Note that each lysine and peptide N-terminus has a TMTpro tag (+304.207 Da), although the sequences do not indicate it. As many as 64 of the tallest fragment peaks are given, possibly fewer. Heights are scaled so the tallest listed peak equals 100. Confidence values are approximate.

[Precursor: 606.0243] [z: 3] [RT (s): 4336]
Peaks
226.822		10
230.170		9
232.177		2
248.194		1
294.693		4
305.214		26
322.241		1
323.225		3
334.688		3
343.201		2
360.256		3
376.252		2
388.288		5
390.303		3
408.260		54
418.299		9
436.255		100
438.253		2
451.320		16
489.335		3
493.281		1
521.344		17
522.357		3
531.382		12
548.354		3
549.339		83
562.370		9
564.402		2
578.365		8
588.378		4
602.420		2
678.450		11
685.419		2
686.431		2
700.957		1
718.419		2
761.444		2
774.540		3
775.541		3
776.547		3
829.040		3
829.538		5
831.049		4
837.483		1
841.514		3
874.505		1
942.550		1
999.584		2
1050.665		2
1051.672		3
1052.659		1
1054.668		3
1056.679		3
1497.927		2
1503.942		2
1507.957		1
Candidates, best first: no peptide assigned
Precursor neutral mass: 1815.051 Da

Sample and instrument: Digestion protease: trypsin. The peptides were measured on Orbitrap Fusion Lumos.